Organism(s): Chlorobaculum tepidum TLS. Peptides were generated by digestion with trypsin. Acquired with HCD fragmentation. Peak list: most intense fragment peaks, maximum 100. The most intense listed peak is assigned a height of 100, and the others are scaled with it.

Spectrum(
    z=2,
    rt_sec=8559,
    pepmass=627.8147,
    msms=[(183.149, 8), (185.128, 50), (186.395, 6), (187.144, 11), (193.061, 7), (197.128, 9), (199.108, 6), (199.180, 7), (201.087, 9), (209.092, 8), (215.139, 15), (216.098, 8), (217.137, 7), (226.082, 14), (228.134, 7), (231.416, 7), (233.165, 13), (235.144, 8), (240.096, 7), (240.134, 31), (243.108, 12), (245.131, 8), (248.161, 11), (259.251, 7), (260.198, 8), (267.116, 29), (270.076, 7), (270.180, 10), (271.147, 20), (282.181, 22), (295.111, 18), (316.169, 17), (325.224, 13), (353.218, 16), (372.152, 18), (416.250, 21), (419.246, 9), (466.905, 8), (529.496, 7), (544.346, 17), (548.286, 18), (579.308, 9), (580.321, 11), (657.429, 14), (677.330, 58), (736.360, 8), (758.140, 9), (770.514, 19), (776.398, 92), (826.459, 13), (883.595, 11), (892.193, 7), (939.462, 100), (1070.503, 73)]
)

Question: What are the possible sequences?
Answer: ALMYVEEMLR, 99%

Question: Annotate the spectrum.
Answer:
- 185.128: b2
- 217.137: internal-LM-CO
- 245.131: internal-LM
- 267.116: internal-MY-CO
- 295.111: internal-MY
- 316.169: b3
- 419.246: y3
- 548.286: y4
- 677.330: y5
- 776.398: y6
- 939.462: y7
- 1070.503: y8